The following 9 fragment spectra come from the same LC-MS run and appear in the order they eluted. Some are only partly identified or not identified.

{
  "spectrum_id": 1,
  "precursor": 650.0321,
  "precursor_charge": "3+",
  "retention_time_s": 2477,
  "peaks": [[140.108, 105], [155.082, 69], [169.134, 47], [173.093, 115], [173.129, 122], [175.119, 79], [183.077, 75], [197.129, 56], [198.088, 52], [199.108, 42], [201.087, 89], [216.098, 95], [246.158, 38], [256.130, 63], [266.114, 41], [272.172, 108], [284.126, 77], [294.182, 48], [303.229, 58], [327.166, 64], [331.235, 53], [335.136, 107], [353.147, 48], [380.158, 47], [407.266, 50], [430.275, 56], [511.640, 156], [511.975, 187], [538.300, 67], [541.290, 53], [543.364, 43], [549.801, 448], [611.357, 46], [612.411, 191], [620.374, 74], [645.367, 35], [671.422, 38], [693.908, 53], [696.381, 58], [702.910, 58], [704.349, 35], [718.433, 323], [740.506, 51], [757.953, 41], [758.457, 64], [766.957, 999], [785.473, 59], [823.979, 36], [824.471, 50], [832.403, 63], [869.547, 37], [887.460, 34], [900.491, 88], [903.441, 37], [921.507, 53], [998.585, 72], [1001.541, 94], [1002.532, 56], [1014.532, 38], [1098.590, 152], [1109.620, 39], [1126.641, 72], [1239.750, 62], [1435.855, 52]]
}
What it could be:
  EATNPPVIQEEKPK[Propionyl]K[Propionyl]K (high, 85%)
  other (very low, 15%)
Mods: propionylation on K14 and propionylation on K15
Monoisotopic mass: 1947.0677 Da
Error: +3.5 ppm
From protein: Protein disulfide-isomerase A3 (PDIA3, P30101)
Measured neutral mass: 1947.074 Da
Fragment matches: 169.134 -> internal PV-28, 173.093 -> a2, 183.077 -> b2-18, 197.129 -> internal PV, 198.088 -> internal TN-18, 201.087 -> b2, 216.098 -> internal TN, 284.126 -> b3-18, 294.182 -> internal PPV, 331.235 -> y2, 407.266 -> internal PPVI, 612.411 -> y4, 620.374 -> y9^2+, 718.433 -> y11^2+, 740.506 -> y5, 757.953 -> y12-18^2+, 758.457 -> y12-18^2+ M+1, 766.957 -> y12^2+, 823.979 -> y13^2+, 869.547 -> y6, 998.585 -> y7, 1109.620 -> y8-17, 1126.641 -> y8, 1435.855 -> y11

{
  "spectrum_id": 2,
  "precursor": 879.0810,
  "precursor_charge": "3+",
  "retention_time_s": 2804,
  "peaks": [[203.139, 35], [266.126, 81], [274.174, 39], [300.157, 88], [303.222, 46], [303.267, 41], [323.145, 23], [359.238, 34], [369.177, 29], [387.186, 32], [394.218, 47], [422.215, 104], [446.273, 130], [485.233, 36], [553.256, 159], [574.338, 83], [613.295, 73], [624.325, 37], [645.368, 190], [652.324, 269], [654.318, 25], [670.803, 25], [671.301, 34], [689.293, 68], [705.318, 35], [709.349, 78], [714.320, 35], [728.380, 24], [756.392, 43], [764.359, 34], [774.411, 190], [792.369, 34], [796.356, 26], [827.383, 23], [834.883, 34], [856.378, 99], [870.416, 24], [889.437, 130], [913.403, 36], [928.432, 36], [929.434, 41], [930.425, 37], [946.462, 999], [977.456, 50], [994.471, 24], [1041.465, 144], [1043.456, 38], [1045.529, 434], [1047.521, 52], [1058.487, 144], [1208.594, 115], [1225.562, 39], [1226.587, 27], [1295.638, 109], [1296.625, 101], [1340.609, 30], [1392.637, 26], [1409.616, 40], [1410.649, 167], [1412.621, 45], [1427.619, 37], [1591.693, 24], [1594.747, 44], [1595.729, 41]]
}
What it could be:
  HQGVMVGM[Oxidation]GQK[Propionyl]DSYVGDEAQSK[Propionyl]R (high, 90%)
Mods: oxidation on M8, propionylation on K11 and propionylation on K22
Monoisotopic mass: 2634.2166 Da
Error: +1.7 ppm
Measured neutral mass: 2634.221 Da
Fragment matches: 266.126 -> b2, 300.157 -> internal K[Propionyl]D, 323.145 -> b3, 359.238 -> y2, 369.177 -> internal K[Propionyl]DS-18, 387.186 -> internal K[Propionyl]DS, 394.218 -> a4, 422.215 -> b4, 446.273 -> y3, 485.233 -> internal GQK[Propionyl]D, 553.256 -> b5, 574.338 -> y4, 613.295 -> b11^2+, 624.325 -> a6, 645.368 -> y5, 652.324 -> b6, 670.803 -> b12^2+, 671.301 -> b12^2+ M+1, 705.318 -> b13-18^2+, 709.349 -> b7, 714.320 -> b13^2+, 756.392 -> y6-18, 774.411 -> y6, 856.378 -> b8, 889.437 -> y7, 913.403 -> b9, 929.434 -> y8-17, 946.462 -> y8, 1041.465 -> b10, 1045.529 -> y9, 1208.594 -> y10, 1295.638 -> y11, 1340.609 -> b12, 1392.637 -> y12-18, 1409.616 -> b13-18, 1410.649 -> y12

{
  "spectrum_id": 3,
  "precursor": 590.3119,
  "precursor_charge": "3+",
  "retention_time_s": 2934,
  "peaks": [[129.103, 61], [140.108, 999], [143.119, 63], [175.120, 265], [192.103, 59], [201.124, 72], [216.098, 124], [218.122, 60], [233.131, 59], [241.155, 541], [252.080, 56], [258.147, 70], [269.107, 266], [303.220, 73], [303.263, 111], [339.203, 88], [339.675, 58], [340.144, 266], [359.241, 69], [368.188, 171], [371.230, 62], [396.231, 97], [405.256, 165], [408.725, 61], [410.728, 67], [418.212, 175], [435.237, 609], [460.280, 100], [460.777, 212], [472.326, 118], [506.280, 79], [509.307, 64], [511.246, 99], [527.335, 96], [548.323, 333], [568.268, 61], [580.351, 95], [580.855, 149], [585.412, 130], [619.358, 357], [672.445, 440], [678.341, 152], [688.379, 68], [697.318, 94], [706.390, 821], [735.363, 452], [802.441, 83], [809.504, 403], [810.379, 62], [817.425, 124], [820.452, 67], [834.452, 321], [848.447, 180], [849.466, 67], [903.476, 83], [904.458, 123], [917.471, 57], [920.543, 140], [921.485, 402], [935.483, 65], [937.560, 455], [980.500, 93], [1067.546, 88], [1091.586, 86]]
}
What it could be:
  MHAPGK[Propionyl]GLSQSALPYR (high, 90%)
Mods: propionylation on K6
Monoisotopic mass: 1767.9090 Da
Error: +2.7 ppm
From protein: Small ribosomal subunit protein uS15 (RPS13, P62277)
Measured neutral mass: 1767.914 Da
Fragment matches: 175.120 -> y1, 201.124 -> internal LS, 216.098 -> internal SQ, 218.122 -> y3^2+, 258.147 -> internal GLS, 269.107 -> b2, 339.203 -> internal PGK[Propionyl], 339.675 -> b6^2+, 340.144 -> b3, 368.188 -> b7^2+, 408.725 -> y7-18^2+, 418.212 -> y3-17, 435.237 -> y3, 509.307 -> internal PGK[Propionyl]GL, 548.323 -> y4, 619.358 -> y5, 678.341 -> b6, 688.379 -> y6-18, 706.390 -> y6, 735.363 -> b7, 817.425 -> y7-17, 820.452 -> a8, 834.452 -> y7, 848.447 -> b8, 903.476 -> y8-18, 904.458 -> y8-17, 917.471 -> b9-18, 921.485 -> y8, 935.483 -> b9, 1091.586 -> y10

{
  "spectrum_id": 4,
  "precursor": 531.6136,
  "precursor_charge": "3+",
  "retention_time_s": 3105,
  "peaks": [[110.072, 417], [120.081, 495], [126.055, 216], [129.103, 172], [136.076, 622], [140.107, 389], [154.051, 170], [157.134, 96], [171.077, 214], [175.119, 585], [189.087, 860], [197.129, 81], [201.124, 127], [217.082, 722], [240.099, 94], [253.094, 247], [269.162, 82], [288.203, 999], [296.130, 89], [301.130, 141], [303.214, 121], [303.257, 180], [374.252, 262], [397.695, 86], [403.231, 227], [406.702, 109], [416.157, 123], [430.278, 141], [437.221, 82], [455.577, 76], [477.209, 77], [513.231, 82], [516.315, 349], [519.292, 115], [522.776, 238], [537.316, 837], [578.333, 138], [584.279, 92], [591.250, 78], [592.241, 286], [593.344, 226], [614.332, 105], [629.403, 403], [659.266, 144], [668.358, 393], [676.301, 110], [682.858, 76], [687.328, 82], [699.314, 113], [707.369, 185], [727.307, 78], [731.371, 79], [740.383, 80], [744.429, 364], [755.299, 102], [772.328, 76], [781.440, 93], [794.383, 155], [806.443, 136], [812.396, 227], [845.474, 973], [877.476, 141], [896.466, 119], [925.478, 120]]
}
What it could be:
  LDHK[Propionyl]FDLMYAKR (high, 85%)
  other (very low, 15%)
Mods: propionylation on K4
Monoisotopic mass: 1591.8181 Da
Error: +0.6 ppm
Measured neutral mass: 1591.819 Da
Fragment matches: 110.072 -> Imm-H, 120.081 -> Imm-F, 136.076 -> Imm-Y, 175.119 -> y1, 201.124 -> a2, 269.162 -> y4^2+, 303.214 -> y2, 374.252 -> y3, 397.695 -> b6-18^2+, 406.702 -> b6^2+, 455.577 -> y10^3+, 537.316 -> y4, 614.332 -> y9^2+, 668.358 -> y5, 682.858 -> y10^2+, 731.371 -> y11-18^2+, 740.383 -> y11^2+, 781.440 -> y6, 794.383 -> b6-18, 812.396 -> b6, 896.466 -> y7, 925.478 -> b7

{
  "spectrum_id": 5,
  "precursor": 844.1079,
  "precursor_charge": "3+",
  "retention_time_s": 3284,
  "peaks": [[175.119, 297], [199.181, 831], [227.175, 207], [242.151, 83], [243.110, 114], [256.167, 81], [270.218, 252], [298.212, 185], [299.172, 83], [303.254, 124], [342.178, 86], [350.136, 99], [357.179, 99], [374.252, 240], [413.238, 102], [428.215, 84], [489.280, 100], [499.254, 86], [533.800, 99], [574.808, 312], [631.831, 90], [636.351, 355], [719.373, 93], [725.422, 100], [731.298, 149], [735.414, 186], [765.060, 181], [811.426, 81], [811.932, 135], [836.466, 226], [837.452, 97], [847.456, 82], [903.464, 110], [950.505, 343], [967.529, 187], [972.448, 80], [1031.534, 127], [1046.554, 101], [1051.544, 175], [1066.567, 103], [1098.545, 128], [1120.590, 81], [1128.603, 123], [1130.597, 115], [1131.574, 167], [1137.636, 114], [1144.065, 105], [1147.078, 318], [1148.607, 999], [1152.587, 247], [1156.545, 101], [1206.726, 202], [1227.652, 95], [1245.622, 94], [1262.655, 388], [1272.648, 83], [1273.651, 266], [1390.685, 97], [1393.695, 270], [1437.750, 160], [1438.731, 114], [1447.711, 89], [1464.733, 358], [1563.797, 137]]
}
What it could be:
  LIGDAAK[Propionyl]NQVAMNPTNTVFDAKR (high, 90%)
Mods: propionylation on K7
Monoisotopic mass: 2529.3010 Da
Error: +0.4 ppm
From protein: Heat shock cognate 71 kDa protein (HSPA8, P11142)
Measured neutral mass: 2529.302 Da
Fragment matches: 175.119 -> y1, 199.181 -> a2, 227.175 -> b2, 243.110 -> internal NQ, 256.167 -> internal AK[Propionyl], 299.172 -> internal K[Propionyl]N, 342.178 -> internal NQV, 357.179 -> internal IGDA, 374.252 -> y3, 489.280 -> y4, 533.800 -> b10^2+, 574.808 -> y10^2+, 631.831 -> y11^2+, 636.351 -> y5, 725.422 -> b7, 735.414 -> y6, 836.466 -> y7, 903.464 -> y16^2+, 950.505 -> y8, 967.529 -> b9, 1051.544 -> y9, 1066.567 -> y19^2+, 1120.590 -> b11-17, 1130.597 -> y10-18, 1131.574 -> y10-17, 1137.636 -> b11, 1144.065 -> y21-17^2+, 1148.607 -> y10, 1152.587 -> y21^2+, 1245.622 -> y11-17, 1262.655 -> y11, 1393.695 -> y12, 1447.711 -> y13-17, 1464.733 -> y13, 1563.797 -> y14

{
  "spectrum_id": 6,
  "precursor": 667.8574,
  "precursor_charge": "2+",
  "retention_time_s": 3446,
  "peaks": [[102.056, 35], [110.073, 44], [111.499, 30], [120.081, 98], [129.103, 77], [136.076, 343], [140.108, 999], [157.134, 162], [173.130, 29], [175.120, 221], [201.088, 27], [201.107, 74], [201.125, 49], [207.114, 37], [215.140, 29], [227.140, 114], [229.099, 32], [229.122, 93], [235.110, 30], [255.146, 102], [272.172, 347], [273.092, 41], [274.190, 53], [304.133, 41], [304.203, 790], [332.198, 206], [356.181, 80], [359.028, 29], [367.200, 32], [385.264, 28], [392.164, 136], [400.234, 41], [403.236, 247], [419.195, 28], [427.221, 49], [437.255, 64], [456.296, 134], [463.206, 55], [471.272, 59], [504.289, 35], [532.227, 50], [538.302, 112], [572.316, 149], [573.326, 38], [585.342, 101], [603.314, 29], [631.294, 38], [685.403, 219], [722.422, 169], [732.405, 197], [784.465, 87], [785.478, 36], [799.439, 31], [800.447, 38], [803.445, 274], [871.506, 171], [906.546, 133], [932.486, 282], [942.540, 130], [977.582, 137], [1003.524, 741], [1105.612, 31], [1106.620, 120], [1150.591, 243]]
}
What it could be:
  K[Propionyl]FAEAFEAIPR (high, 90%)
Mods: propionylation on K1
Monoisotopic mass: 1333.7030 Da
Error: -2.1 ppm
From protein: T-complex protein 1 subunit theta (CCT8, P50990)
Measured neutral mass: 1333.700 Da
Fragment matches: 102.056 -> Imm-E, 120.081 -> Imm-F, 157.134 -> a1, 175.120 -> y1, 201.088 -> internal AE, 255.146 -> y2-17, 272.172 -> y2, 304.203 -> a2, 332.198 -> b2, 403.236 -> b3, 419.195 -> internal FAEA, 456.296 -> y4, 585.342 -> y5, 603.314 -> b5, 732.405 -> y6, 803.445 -> y7, 932.486 -> y8, 1003.524 -> y9, 1150.591 -> y10

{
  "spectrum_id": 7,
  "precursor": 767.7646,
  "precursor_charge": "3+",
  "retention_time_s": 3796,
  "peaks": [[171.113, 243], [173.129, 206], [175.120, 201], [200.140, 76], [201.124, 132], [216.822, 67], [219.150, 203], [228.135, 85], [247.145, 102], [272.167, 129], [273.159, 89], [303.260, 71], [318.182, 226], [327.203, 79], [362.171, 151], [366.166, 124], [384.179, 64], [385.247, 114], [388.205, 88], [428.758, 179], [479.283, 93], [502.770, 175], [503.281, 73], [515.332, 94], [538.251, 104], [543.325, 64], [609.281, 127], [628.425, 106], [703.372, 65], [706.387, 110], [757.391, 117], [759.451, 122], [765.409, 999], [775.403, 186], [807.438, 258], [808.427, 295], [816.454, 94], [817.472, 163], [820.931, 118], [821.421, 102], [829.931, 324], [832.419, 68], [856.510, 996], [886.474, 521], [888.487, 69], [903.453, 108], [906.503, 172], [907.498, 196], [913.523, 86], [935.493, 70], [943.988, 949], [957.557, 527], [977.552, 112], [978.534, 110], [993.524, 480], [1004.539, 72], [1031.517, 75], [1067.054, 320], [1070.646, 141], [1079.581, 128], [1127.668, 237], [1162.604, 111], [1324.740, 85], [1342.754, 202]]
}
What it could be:
  TVK[Lactyl]SVGMIAGGTGITPMLQVIR (moderate, 70%)
  other (very low, 30%)
Measured neutral mass: 2300.272 Da
Fragment matches: 173.129 -> a2, 175.120 -> y1, 201.124 -> b2, 388.205 -> b7^2+, 428.758 -> y7^2+, 479.283 -> y8^2+, 515.332 -> y4, 757.391 -> b7-18, 759.451 -> y6, 775.403 -> b7, 856.510 -> y7, 888.487 -> b8, 907.498 -> y18^2+, 957.557 -> y8, 1070.646 -> y9, 1127.668 -> y10, 1324.740 -> y13-18, 1342.754 -> y13

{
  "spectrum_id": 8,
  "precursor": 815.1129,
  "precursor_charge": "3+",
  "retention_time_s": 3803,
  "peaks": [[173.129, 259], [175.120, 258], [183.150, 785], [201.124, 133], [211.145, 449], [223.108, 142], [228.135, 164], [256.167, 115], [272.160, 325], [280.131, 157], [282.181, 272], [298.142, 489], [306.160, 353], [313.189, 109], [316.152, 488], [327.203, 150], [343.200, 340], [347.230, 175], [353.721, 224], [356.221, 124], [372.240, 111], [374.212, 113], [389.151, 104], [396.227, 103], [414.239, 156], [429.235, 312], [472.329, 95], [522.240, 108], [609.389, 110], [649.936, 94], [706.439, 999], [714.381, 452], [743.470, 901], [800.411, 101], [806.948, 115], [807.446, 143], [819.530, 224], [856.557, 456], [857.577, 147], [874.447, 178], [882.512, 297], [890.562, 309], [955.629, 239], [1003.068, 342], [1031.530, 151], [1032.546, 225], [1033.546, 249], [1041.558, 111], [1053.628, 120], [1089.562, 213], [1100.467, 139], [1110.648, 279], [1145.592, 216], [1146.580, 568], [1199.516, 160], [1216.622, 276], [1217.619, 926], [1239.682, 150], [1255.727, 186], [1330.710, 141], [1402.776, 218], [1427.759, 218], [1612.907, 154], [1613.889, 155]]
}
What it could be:
  SK[Propionyl]AAWEAGK[Propionyl]FGNEVIPVTVTVK (low, 40%)
  other (low, 60%)
Measured neutral mass: 2442.317 Da
Fragment matches: 272.160 -> b2, 343.200 -> b3, 347.230 -> y3, 372.240 -> y7^2+, 396.227 -> b4-18, 414.239 -> b4, 743.470 -> y7, 800.411 -> b7, 856.557 -> y8, 955.629 -> y9, 1041.558 -> b9, 1255.727 -> y12, 1402.776 -> y13

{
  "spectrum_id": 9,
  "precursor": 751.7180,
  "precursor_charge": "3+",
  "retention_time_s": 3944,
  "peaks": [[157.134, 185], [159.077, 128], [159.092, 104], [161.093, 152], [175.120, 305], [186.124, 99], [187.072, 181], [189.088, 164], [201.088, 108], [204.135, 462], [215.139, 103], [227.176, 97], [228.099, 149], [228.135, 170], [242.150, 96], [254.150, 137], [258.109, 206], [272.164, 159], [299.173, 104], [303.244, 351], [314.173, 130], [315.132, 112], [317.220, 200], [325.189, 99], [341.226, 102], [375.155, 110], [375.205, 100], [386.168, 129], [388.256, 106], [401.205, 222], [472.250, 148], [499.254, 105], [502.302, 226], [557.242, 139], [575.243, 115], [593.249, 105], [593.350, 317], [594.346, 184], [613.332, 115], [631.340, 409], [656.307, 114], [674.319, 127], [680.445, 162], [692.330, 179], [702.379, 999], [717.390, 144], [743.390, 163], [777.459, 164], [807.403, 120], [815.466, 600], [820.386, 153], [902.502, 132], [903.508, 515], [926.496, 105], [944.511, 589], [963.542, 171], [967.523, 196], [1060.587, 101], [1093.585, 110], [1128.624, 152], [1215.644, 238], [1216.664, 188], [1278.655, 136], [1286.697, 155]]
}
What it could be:
  STGEAFVQFASK[Propionyl]EIAENALGK (high, 90%)
Mods: propionylation on K12
Monoisotopic mass: 2252.1325 Da
Error: -0.1 ppm
From protein: Heterogeneous nuclear ribonucleoprotein H3 (HNRNPH3, P31942)
Measured neutral mass: 2252.132 Da
Fragment matches: 159.077 -> internal TG, 161.093 -> a2, 186.124 -> y2-18, 187.072 -> internal GE, 189.088 -> b2, 201.088 -> internal EA, 204.135 -> y2, 228.099 -> b3-18, 228.135 -> internal VQ, 242.150 -> internal ALG, 254.150 -> internal SK[Propionyl]-18, 258.109 -> internal GEA, 272.164 -> internal SK[Propionyl], 299.173 -> internal NAL, 314.173 -> internal K[Propionyl]E, 315.132 -> internal AEN, 317.220 -> y3, 375.155 -> b4, 375.205 -> internal FVQ, 386.168 -> internal AENA, 388.256 -> y4, 401.205 -> internal SK[Propionyl]E, 502.302 -> y5, 575.243 -> b6-18, 593.249 -> b6, 613.332 -> y6-18, 631.340 -> y6, 674.319 -> b7-18, 692.330 -> b7, 702.379 -> y7, 717.390 -> y13^2+, 815.466 -> y8, 820.386 -> b8, 926.496 -> y9-18, 944.511 -> y9, 1128.624 -> y10, 1215.644 -> y11, 1286.697 -> y12

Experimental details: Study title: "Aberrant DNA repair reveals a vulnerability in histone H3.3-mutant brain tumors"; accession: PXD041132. Taxonomy: Homo sapiens. Recorded for this sample: strain: U2OS; material: cells (histone gel bands from total extract). enzyme=trypsin. MS/MS on Q Exactive HF, fragmentation by HCD.